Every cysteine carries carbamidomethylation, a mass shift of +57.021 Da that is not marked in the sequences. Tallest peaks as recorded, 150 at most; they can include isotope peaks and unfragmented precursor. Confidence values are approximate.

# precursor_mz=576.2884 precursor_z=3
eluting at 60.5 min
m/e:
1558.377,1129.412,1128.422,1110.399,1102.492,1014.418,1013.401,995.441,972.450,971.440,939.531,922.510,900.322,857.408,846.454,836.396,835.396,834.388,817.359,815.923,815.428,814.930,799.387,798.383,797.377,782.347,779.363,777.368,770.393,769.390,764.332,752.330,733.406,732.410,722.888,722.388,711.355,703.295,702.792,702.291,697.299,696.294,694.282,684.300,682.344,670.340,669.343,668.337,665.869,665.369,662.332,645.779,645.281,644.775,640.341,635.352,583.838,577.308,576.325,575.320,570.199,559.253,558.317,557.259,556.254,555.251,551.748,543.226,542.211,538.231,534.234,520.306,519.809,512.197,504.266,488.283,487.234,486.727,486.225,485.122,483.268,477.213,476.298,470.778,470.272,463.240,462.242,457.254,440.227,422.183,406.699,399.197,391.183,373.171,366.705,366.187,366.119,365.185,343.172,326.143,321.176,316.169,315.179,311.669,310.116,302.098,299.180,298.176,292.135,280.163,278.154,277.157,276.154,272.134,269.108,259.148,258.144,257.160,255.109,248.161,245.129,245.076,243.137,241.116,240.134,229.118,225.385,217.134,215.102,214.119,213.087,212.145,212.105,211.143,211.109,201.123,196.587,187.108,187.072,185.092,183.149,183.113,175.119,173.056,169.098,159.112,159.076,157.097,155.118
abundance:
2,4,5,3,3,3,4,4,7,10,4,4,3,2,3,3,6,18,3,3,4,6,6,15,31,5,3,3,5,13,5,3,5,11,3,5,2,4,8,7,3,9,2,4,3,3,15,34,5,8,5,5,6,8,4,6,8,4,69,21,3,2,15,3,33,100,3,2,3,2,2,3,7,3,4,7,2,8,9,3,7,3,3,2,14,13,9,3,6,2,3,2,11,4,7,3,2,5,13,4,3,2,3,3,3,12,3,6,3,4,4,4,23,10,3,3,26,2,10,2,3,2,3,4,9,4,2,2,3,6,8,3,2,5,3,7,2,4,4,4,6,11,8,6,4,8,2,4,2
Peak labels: {"175.119": "y1", "488.283": "y4", "635.352": "y5", "732.410": "y6", "366.705": "y6 2+", "846.454": "y7", "159.076": "b2", "782.347": "b9", "995.441": "b11", "470.272": "y4-H2O", "422.183": "b5-H2O", "764.332": "b9-H2O"}
Hits:
1. SAGSHPSGTVNPFAIER - moderate
Observed mass: 1725.843 Da

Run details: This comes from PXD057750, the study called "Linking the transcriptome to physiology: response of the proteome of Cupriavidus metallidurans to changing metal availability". Source organism: Cupriavidus metallidurans CH34. Sample conditions: medium: Tris-buffered mineral salt medium with sodium gluconate. Proteins were digested with trypsin. The instrument in this experiment was Orbitrap Exploris 480; ions were fragmented by HCD.